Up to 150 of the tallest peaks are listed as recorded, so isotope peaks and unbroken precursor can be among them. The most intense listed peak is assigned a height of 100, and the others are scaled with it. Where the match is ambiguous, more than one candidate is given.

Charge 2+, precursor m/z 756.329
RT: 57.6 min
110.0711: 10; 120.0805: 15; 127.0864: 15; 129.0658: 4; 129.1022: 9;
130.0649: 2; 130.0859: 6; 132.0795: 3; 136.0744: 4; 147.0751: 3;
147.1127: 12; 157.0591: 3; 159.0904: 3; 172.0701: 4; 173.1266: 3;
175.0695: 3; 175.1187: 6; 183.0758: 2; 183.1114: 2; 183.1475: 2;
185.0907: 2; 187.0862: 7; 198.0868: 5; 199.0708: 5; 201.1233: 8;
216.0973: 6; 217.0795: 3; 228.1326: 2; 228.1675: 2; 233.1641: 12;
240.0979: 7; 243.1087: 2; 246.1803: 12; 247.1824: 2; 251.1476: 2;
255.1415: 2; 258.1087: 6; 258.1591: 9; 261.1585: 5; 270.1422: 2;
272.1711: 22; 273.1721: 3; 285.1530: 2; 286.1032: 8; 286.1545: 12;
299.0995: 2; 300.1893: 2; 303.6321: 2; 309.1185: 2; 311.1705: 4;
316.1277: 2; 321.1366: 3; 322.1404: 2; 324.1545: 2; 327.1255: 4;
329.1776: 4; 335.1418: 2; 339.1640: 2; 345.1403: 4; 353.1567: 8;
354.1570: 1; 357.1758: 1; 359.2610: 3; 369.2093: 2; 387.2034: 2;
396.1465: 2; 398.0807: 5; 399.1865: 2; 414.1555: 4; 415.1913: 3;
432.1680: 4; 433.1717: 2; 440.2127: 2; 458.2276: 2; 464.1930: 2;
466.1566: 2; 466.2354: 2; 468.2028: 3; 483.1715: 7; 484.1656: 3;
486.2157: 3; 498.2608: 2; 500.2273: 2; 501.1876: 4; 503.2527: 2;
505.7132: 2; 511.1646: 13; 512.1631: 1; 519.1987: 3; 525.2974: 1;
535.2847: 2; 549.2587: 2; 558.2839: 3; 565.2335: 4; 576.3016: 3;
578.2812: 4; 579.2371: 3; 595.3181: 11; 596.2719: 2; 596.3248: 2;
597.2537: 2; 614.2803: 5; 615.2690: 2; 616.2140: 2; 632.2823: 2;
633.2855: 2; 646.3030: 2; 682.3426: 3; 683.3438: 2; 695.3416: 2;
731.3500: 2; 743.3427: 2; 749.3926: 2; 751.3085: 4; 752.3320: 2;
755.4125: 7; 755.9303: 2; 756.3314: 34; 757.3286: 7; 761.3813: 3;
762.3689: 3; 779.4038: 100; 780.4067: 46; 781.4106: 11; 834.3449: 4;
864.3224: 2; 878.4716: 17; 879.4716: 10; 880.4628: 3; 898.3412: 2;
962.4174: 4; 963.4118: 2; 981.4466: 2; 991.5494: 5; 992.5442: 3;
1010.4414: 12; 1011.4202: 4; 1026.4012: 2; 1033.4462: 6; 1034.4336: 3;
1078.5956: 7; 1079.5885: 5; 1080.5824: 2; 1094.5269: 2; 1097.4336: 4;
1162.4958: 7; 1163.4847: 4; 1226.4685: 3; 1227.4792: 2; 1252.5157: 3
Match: VWEAQM[Oxidation]WTC[Carbamidomethyl]ER [strong]
Elemental formula: C65H94N18O20S2
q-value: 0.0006
Protein: Aladin (AAAS, Q9NRG9)
Position in protein: 313-323
Species: Homo sapiens
Stretches of unproven order: V1-W2, C9-E10
Ion assignments: 286.1545 = b2; 258.1591 = a2; 175.1187 = y1; 614.2803 = b5; 565.2335 = y4; 834.3449 = y6-CH4SO; 1097.4336 = y8; 751.3085 = y5; 159.0904 = immonium W; 415.1913 = b3; 1226.4685 = y9; 1026.4012 = y7; 1227.4792 = y9 13C; 464.1930 = y3; 898.3412 = y6; 596.2719 = b5-H2O; 597.2537 = b5-NH3; 387.2034 = a3

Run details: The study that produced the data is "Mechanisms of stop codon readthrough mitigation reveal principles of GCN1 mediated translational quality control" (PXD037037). The study covers Caenorhabditis elegans and Homo sapiens. Enzyme: trypsin. Fragmentation: HCD; instrument: Q Exactive HF.